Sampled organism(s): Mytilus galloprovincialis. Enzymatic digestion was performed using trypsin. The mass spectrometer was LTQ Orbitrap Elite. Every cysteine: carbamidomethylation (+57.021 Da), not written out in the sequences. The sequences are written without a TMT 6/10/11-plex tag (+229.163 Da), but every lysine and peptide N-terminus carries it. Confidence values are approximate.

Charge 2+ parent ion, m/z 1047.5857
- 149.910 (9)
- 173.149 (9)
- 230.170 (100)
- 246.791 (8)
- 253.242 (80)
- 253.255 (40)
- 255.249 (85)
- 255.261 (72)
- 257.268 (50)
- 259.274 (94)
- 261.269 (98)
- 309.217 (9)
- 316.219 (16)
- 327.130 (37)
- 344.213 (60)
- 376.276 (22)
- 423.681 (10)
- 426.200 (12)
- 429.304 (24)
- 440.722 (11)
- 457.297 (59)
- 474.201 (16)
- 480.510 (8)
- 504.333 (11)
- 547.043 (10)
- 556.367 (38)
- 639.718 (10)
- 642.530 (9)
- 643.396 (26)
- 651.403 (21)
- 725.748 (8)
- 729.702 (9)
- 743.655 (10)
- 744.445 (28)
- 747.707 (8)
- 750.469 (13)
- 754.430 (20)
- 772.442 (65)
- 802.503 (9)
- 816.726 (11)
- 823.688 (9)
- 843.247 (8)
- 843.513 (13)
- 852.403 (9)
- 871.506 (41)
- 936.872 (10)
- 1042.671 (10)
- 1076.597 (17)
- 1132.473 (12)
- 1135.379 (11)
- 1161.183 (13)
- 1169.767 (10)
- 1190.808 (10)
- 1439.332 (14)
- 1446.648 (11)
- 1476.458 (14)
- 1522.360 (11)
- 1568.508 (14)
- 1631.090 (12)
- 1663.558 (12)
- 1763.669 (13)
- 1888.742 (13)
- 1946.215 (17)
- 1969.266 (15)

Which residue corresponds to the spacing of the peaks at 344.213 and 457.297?
The residue mass of leucine or isoleucine (L/I) is 113.084, which matches the gap of 113.084.

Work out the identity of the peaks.
376.276	y1
504.333	y2
651.403	y3
750.469	y4
1076.597	y7
344.213	b1
457.297	b2
556.367	b3
643.396	b4
772.442	b5
871.506	b6
754.430	b5-H2O
316.219	a1
429.304	a2
744.445	a5
843.513	a6
327.130	PND internal
426.200	PNDV internal
474.201	FPND internal
230.170	whole tag

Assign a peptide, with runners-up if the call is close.
NLVSEVFPNDVFQK
Match probability: 0.99